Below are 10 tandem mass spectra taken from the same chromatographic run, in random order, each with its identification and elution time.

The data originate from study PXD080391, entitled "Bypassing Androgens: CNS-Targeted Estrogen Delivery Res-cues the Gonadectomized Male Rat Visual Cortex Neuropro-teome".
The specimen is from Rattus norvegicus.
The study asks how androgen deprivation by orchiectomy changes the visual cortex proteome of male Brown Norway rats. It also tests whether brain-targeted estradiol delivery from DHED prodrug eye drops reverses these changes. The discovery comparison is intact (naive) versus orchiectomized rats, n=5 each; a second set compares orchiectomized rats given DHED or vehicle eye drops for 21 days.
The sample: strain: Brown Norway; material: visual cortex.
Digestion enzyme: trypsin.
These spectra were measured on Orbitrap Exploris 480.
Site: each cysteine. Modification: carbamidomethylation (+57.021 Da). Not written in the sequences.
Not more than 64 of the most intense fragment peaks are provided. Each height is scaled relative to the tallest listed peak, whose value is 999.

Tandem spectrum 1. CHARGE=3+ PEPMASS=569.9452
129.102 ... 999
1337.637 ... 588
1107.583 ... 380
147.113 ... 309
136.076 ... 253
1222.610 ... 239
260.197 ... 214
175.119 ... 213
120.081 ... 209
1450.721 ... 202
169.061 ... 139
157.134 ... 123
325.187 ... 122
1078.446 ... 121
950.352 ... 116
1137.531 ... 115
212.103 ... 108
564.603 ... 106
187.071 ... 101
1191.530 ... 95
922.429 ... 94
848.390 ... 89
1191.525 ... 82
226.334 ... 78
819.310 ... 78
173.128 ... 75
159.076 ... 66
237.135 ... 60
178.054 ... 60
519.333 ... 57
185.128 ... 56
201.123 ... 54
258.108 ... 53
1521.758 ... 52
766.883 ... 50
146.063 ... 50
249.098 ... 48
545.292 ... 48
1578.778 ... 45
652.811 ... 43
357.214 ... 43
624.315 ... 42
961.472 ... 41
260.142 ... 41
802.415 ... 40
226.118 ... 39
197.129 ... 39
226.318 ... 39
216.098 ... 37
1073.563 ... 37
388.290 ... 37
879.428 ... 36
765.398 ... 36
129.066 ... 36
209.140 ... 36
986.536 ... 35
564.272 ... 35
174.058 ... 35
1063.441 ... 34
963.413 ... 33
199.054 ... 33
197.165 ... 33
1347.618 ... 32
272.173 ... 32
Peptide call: EGALDDTRDSEMKLK
Posterior probability: 99%
Other contenders: none found
Ion assignments: 129.102 (y1-H2O); 1337.637 (y11); 1107.583 (y9); 147.113 (y1); 1222.610 (y10); 260.197 (y2); 1450.721 (y12); 169.061 (b2-H2O); 187.071 (b2); 159.076 (a2); 519.333 (y4); 258.108 (b3); 1521.758 (y13); 545.292 (y9-H2O^2+); 1578.778 (y14); 388.290 (y3); 564.272 (prec-NH3^3+)
Elution time: 36.9 minutes

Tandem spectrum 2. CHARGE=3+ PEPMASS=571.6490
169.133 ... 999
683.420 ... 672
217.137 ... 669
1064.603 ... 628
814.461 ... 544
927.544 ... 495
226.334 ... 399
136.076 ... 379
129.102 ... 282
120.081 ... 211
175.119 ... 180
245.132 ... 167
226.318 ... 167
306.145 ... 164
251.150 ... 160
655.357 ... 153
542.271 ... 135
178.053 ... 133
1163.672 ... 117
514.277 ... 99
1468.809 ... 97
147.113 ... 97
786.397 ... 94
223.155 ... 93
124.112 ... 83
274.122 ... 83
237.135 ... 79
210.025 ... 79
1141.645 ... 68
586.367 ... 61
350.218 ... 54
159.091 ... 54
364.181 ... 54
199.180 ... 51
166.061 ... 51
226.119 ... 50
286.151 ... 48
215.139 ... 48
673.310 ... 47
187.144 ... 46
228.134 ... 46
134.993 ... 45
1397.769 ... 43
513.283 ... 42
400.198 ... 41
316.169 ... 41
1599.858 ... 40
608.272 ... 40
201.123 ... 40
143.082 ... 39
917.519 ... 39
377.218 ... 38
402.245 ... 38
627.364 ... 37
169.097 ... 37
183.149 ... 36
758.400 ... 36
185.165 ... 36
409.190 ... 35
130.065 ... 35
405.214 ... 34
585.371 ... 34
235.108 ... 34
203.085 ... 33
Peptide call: LMAAYVHLMPALVQR
Posterior probability: 99%
Other contenders: none found
Ion assignments: 683.420 (y6); 217.137 (a2); 1064.603 (y9); 814.461 (y7); 927.544 (y8); 136.076 (imm. Y); 175.119 (y1); 245.132 (b2); 306.145 (internal AAY); 251.150 (internal HL); 655.357 (y11-NH3^2+); 1163.672 (y10); 1468.809 (y13); 786.397 (b7); 223.155 (internal HL-CO); 274.122 (internal MAA); 237.135 (internal VH); 586.367 (y5); 350.218 (internal VHL); 286.151 (y2-NH3); 228.134 (internal VQ); 1397.769 (y12); 513.283 (internal YVHL); 400.198 (internal YVH); 316.169 (b3); 1599.858 (y14); 143.082 (internal AA); 402.245 (y3); 169.097 (internal PA); 758.400 (a7); 405.214 (internal AAYV); 235.108 (internal AY); 203.085 (internal MA)
Elution time: 73.9 minutes

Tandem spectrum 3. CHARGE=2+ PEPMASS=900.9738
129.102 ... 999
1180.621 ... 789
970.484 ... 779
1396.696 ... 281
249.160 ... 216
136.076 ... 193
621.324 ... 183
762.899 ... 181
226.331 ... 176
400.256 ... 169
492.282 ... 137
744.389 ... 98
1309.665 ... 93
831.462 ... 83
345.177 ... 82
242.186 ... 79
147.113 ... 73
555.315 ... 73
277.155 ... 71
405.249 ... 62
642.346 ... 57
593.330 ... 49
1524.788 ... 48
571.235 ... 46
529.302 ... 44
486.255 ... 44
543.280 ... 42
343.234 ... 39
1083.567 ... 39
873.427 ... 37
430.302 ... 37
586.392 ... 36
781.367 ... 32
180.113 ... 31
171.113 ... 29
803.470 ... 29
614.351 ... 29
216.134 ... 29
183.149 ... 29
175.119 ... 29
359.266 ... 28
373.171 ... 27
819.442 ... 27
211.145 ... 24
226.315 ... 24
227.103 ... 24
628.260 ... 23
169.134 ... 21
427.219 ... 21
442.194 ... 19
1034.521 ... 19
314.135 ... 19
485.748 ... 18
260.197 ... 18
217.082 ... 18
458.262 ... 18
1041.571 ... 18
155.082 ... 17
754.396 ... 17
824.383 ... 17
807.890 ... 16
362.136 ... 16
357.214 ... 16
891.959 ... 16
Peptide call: YLKSEPIPETNEGPVK
Posterior probability: 99%
Other contenders: none found
Ion assignments: 129.102 (y1-H2O); 1180.621 (y11); 970.484 (y9); 1396.696 (y13); 249.160 (a2); 136.076 (imm. Y); 621.324 (b5); 762.899 (y14^2+); 400.256 (y4); 492.282 (b4); 744.389 (y7); 1309.665 (y12); 831.462 (b7); 345.177 (internal KSE); 242.186 (internal LK); 147.113 (y1); 277.155 (b2); 405.249 (b3); 593.330 (a5); 1524.788 (y14); 571.235 (internal PETNE); 529.302 (y5); 343.234 (y3); 1083.567 (y10); 873.427 (y8); 803.470 (a7); 216.134 (internal KS); 183.149 (internal PI-CO); 819.442 (y15^2+); 211.145 (internal PI); 227.103 (internal EP); 628.260 (internal PETNEG); 427.219 (internal SEPI); 442.194 (internal PETN); 314.135 (internal SEP); 485.748 (y9^2+); 217.082 (internal SE); 458.262 (internal LKSE); 155.082 (internal GP); 891.959 (prec-H2O^2+)
Elution time: 41.8 minutes

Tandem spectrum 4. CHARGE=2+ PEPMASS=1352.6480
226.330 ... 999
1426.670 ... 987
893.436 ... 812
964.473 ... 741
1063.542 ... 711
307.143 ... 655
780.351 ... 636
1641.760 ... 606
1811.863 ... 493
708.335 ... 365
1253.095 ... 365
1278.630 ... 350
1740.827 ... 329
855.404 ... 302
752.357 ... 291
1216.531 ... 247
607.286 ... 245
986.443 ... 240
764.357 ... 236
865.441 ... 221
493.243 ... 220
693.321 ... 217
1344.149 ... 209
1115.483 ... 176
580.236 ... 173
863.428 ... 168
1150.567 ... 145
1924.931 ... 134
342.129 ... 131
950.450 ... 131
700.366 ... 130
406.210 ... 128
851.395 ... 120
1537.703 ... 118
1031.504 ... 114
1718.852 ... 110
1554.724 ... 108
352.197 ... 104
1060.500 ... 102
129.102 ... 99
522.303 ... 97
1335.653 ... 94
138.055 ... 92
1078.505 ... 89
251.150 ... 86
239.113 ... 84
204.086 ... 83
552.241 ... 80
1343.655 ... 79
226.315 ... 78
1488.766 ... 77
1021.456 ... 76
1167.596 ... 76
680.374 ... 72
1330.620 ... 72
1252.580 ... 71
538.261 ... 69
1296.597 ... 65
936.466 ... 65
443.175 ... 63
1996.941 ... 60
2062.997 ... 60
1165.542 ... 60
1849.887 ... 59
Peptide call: ISPEDTHLAVSQPLTEMFTNSVCK
Posterior probability: 99%
Other contenders: none found
Ion assignments: 1426.670 (y12); 893.436 (b8); 964.473 (b9); 1063.542 (b10); 307.143 (y2); 780.351 (b7); 1641.760 (y14); 1811.863 (y16); 708.335 (y6); 1278.630 (b12); 1740.827 (y15); 855.404 (y7); 752.357 (a7); 1216.531 (y10); 607.286 (y5); 986.443 (y8); 865.441 (a8); 493.243 (y4); 693.321 (internal PEDTHL); 1344.149 (prec-NH3^2+); 1115.483 (y9); 580.236 (internal PEDTH); 1150.567 (b11); 1924.931 (y17); 342.129 (internal PED); 406.210 (y3); 1537.703 (y13-NH3); 1031.504 (y18^2+); 1718.852 (b16); 1554.724 (y13); 352.197 (internal THL); 129.102 (y1-H2O); 251.150 (internal HL); 239.113 (internal TH); 1343.655 (prec-H2O^2+); 1488.766 (b14); 1252.580 (y22^2+); 443.175 (internal PEDT); 1849.887 (b17)
Elution time: 81.9 minutes

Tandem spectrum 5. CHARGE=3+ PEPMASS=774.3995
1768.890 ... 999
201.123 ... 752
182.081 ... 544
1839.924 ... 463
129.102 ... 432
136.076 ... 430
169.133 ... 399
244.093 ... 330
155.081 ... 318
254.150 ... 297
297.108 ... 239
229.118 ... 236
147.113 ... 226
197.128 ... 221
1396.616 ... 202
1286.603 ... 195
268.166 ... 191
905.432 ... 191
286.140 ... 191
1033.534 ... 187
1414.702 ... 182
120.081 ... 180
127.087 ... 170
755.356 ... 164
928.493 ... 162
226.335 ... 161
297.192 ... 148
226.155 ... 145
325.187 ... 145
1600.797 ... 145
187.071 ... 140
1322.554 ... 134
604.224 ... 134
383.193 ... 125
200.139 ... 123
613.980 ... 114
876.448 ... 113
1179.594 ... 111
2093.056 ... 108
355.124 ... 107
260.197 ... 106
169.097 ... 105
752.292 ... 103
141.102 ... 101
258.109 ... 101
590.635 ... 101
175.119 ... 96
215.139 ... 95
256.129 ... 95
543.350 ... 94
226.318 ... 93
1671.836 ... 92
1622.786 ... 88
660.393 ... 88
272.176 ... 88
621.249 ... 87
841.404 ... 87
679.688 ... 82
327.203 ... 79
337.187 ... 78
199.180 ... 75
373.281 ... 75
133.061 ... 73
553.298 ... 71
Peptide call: DLGPVAPASVKDQDHMASELLK
Posterior probability: 99%
Other contenders: none found
Ion assignments: 1768.890 (y16); 201.123 (a2); 1839.924 (y17); 129.102 (y1-H2O); 254.150 (internal GPV); 229.118 (b2); 147.113 (y1); 1286.603 (y11); 268.166 (internal LGP); 286.140 (b3); 1414.702 (y12); 928.493 (y8); 325.187 (internal GPVA); 1600.797 (y14); 383.193 (b4); 2093.056 (y20); 260.197 (y2); 256.129 (internal PAS); 1671.836 (y15); 660.393 (y6); 373.281 (y3); 553.298 (b6)
Elution time: 64.3 minutes

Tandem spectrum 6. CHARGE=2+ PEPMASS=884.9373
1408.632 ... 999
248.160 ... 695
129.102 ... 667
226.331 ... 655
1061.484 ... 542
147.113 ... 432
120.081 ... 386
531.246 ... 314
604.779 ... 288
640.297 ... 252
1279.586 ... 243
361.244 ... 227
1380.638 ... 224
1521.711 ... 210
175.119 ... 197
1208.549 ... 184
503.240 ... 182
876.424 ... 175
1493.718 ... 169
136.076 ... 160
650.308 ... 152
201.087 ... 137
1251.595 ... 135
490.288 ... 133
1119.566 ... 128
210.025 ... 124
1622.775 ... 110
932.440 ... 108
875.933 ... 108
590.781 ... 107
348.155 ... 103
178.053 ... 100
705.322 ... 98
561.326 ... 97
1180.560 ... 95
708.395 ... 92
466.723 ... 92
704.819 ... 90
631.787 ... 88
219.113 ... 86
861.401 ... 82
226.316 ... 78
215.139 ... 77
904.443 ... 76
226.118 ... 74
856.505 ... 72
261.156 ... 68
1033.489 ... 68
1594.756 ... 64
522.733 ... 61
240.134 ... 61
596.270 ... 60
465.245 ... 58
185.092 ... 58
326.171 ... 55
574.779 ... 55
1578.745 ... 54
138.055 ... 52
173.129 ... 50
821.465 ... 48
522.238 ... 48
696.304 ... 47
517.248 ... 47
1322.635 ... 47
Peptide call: MSQRFPNAEFAEITK
Posterior probability: 99%
Other contenders: none found
Ion assignments: 1408.632 (b12); 248.160 (y2); 129.102 (y1-H2O); 1061.484 (b9); 147.113 (y1); 120.081 (imm. F); 531.246 (b9^2+); 604.779 (b10^2+); 640.297 (b11^2+); 1279.586 (b11); 361.244 (y3); 1380.638 (a12); 1521.711 (b13); 1208.549 (b10); 503.240 (b4); 876.424 (prec-NH3^2+); 1493.718 (a13); 650.308 (b5); 201.087 (internal AE); 1251.595 (a11); 490.288 (y4); 1119.566 (y10); 1622.775 (b14); 932.440 (b8); 875.933 (prec-H2O^2+); 348.155 (internal AEF); 705.322 (b12^2+ isotope); 561.326 (y5); 1180.560 (a10); 708.395 (y6); 466.723 (b8^2+); 704.819 (b12^2+); 631.787 (b11-NH3^2+); 219.113 (internal FA); 861.401 (b7); 215.139 (internal IT); 904.443 (a8); 1033.489 (a9); 522.733 (b9-NH3^2+); 596.270 (b10-NH3^2+); 522.238 (b9-H2O^2+); 696.304 (b12-NH3^2+)
Elution time: 56.8 minutes

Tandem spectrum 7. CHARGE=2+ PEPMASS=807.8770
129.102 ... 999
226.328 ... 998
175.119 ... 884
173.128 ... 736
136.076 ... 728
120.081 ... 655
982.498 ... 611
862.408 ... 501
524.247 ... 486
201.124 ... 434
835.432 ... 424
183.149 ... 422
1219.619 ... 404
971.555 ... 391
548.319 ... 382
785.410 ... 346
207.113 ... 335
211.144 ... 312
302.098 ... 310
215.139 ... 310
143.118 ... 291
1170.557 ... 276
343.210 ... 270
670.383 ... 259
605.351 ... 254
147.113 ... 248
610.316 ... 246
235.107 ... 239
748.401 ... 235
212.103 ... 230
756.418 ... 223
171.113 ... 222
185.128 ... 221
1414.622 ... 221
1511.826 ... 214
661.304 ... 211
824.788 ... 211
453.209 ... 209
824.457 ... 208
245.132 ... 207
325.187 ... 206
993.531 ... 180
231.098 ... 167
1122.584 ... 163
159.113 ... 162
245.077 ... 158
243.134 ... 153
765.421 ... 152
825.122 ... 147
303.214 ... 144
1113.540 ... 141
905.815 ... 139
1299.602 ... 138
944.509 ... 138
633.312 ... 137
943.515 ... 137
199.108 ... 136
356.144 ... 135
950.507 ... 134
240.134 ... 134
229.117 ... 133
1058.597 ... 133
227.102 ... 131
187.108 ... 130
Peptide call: SIDEGMFSAEPYLR
Posterior probability: 99%
Other contenders: none found
Ion assignments: 175.119 (y1); 173.128 (a2); 136.076 (imm. Y); 120.081 (imm. F); 982.498 (y8); 201.124 (b2); 835.432 (y7); 548.319 (y4); 302.098 (internal DEG); 1170.557 (y10); 748.401 (y6); 1414.622 (y12); 1113.540 (y9); 1299.602 (y11)
Elution time: 76.1 minutes

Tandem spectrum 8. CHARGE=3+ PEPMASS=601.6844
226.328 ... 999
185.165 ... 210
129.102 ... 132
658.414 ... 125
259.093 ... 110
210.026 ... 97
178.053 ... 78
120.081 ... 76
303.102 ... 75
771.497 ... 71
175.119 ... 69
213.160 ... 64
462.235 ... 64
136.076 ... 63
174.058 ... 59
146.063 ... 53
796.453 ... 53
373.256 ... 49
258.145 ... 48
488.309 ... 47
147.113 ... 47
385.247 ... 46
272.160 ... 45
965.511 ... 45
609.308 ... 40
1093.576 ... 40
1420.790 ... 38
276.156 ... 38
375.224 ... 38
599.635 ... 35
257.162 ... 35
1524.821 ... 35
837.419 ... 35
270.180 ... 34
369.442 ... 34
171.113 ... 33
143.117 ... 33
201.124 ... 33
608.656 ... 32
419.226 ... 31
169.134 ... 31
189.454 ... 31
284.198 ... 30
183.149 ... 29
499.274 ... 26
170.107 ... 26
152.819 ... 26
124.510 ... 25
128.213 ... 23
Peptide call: VLGLTLLQKLDFPSMK
Posterior probability: 99%
Other contenders: none found
Ion assignments: 185.165 (a2); 129.102 (y1-H2O); 120.081 (imm. F); 213.160 (b2); 462.235 (y4); 147.113 (y1); 965.511 (y8); 609.308 (y5); 1093.576 (y9); 1420.790 (y12); 837.419 (y7); 270.180 (b3)
Elution time: 94.1 minutes

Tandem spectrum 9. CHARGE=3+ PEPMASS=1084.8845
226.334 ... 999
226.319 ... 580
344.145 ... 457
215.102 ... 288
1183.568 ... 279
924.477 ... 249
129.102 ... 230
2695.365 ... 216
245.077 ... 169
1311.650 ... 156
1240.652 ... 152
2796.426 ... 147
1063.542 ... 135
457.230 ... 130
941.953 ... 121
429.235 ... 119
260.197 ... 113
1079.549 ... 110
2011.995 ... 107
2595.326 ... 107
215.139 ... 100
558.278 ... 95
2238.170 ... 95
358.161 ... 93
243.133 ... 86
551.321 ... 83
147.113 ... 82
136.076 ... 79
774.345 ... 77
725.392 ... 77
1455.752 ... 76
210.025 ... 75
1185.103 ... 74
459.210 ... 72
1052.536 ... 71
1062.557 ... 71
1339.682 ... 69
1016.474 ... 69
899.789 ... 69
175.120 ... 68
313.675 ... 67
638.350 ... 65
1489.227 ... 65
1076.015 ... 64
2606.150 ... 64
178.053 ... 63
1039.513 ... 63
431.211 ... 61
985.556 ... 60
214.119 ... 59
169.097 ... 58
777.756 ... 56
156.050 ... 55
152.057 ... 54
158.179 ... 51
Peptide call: VDELTTDLEILKAEIEEKGSDGAASSYQLK
Posterior probability: 99%
Other contenders: none found
Ion assignments: 344.145 (b3); 215.102 (b2); 1183.568 (y12); 924.477 (y9); 129.102 (y1-H2O); 2695.365 (y25); 245.077 (internal DE); 1311.650 (y13); 2796.426 (y26); 457.230 (b4); 941.953 (y18^2+); 429.235 (a4); 260.197 (y2); 215.139 (internal LT); 558.278 (b5); 358.161 (internal DEL); 243.133 (internal EL); 551.321 (y4); 147.113 (y1); 136.076 (imm. Y); 774.345 (b7); 725.392 (y6); 459.210 (internal DELT); 1062.557 (y20^2+); 1339.682 (y25-NH3^2+); 1016.474 (b9); 638.350 (y5); 1039.513 (y10); 431.211 (internal LTTD)
Elution time: 94.7 minutes

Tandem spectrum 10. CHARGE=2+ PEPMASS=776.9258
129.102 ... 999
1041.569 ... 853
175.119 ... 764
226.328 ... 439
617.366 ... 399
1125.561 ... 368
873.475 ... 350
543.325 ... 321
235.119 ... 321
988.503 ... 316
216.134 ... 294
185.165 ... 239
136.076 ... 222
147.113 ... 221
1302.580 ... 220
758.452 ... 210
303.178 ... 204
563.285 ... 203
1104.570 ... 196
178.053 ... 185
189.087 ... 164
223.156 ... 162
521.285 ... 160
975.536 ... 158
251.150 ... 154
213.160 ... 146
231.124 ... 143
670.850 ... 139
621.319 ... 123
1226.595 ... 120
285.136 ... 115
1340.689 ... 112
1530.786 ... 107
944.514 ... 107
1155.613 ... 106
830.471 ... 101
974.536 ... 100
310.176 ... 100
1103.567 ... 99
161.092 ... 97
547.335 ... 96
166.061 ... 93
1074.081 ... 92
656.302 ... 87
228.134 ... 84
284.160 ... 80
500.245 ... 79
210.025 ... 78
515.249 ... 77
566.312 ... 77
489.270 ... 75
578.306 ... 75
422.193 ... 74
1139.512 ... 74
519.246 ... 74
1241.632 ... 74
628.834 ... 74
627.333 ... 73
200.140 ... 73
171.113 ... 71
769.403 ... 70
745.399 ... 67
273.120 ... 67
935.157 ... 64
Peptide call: VISKHDLGHFMLR
Posterior probability: 99%
Other contenders: none found
Ion assignments: 175.119 (y1); 1125.561 (y9); 873.475 (y7); 988.503 (y8); 185.165 (a2); 563.285 (y9^2+); 213.160 (b2); 670.850 (y11^2+); 1340.689 (y11); 547.335 (b5-H2O); 566.312 (y4); 627.333 (y10^2+)
Elution time: 42.8 minutes